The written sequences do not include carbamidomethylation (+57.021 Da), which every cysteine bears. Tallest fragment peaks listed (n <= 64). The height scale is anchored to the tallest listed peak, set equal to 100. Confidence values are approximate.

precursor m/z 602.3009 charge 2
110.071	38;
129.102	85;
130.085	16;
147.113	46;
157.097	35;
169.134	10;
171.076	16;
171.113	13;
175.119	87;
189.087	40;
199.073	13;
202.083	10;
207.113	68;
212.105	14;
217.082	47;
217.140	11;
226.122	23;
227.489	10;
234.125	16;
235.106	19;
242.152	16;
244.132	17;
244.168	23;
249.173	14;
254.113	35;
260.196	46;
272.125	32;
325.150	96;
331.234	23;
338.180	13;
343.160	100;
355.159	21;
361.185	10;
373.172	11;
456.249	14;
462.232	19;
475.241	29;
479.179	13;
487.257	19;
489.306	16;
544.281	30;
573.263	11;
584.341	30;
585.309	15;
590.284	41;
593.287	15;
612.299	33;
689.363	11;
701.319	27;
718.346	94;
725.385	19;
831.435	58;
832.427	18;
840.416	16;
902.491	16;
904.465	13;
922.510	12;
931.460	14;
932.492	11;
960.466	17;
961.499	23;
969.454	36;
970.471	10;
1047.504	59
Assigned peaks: 175.119 [y1 +R] | 361.185 [y3 +AD] | 462.232 [y4 +T] | 590.284 [y5 +Q] | 718.346 [y6 +Q] | 831.435 [y7 +I] | 960.466 [y8 +E] | 1047.504 [y9 +S] | 157.097 [b2 +GV] | 244.132 [b3 +S] | 373.172 [b4 +E] | 573.263 [y5-17] | 701.319 [y6-17] | 226.122 [b3-18] | 355.159 [b4-18] | 129.102 [a2] | 593.287 [parent-18^2]
First choice: GVSEIQQTADR [0.99]
PTMs: none
Chemical formula: C48H82N16O20
Backbone bonds with an ion: 8 of 10
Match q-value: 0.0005
Source protein: Heat shock protein beta-1 (HSPB1, Q3T149)
Location: 80-90
Species: Bos taurus
Measured neutral mass: 1202.587 Da
Peptide ends: one end was not made by the enzyme

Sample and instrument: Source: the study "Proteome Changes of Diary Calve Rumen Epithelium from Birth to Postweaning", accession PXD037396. The origin of the sample is Bos taurus. Recorded for this sample: strain: Holstein; material: rumen epithelium. Protein cleavage by trypsin. Data were collected with HCD fragmentation on Q Exactive HF.